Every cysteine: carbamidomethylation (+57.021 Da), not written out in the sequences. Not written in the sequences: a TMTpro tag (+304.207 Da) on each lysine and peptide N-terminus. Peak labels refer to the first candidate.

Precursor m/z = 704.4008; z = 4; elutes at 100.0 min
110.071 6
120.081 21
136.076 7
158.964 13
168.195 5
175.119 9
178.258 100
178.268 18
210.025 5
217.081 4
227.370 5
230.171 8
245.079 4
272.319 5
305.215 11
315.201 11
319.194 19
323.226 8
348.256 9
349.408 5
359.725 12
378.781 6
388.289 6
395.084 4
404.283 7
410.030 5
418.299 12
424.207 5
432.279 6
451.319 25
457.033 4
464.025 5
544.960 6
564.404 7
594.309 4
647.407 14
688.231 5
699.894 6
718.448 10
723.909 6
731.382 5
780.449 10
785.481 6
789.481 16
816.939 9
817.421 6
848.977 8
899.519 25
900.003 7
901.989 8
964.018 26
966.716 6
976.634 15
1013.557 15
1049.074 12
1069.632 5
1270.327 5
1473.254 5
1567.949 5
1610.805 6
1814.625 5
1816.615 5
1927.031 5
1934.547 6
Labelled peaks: nothing assigned
Top hit: no reliable match

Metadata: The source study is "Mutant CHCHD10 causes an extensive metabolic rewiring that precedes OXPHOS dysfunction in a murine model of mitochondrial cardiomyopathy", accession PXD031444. The sample comes from Mus musculus. Recorded for this sample: material: heart. Proteolytic enzyme: trypsin. Peptides were fragmented with HCD and the spectra were recorded on Orbitrap Fusion Lumos.